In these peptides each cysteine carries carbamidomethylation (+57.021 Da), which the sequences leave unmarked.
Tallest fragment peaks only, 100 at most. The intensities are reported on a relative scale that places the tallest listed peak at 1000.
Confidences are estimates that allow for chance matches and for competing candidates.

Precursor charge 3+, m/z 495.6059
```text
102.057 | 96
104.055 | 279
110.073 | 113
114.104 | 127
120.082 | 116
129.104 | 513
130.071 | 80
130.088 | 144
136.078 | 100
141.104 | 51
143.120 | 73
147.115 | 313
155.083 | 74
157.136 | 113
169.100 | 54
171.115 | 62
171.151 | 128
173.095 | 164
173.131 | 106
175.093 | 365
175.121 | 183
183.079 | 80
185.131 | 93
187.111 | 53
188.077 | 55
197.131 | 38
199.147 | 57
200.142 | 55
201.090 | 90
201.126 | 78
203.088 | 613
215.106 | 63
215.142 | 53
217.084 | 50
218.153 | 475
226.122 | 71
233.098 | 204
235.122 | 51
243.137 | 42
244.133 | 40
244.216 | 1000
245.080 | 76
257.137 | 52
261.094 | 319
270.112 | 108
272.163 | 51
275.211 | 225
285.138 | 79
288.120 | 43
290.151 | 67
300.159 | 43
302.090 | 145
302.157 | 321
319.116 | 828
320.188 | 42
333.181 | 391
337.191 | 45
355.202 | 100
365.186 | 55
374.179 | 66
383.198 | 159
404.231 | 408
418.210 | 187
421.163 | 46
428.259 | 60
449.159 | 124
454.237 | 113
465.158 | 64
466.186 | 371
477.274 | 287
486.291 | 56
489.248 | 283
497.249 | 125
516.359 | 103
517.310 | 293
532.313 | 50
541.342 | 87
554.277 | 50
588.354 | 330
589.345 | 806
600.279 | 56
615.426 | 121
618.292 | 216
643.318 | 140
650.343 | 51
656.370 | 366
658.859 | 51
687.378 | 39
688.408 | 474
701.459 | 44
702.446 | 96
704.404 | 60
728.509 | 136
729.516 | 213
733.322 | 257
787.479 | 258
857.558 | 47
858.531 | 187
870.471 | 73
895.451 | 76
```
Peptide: APHFTLNNLSDKK 0.90
Chemical formula: C66H105N19O20
Precursor mass error: +11.8 ppm
Backbone bonds with an ion: 7 of 12
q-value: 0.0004
From protein: Thiol peroxidase (tpx, A0AAW9K8T2)
Taxon: Carnobacterium maltaromaticum
Matched peaks: 110.073 (imm(H)) | 120.082 (imm(F)) | 129.104 (y_1-H2O+) | 130.088 (y_1-NH3+) | 141.104 (a_2+) | 147.115 (y_1+) | 169.100 (b_2+) | 187.111 (y_3-NH3++) | 275.211 (y_2+) | 477.274 (y_4+) | 554.277 (b_5+) | 650.343 (y_11-NH3++) | 658.859 (y_11++) | 687.378 (y_6-NH3+) | 704.404 (y_6+) | 895.451 (b_8+)

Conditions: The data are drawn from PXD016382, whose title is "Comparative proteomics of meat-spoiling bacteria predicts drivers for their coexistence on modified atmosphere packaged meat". Sample details: material: bacterial cells; medium: meat simulation medium; time: exponential growth phase. Proteins were cut into peptides with trypsin. Instrument used: Q Exactive HF-X. Fragmentation used: HCD.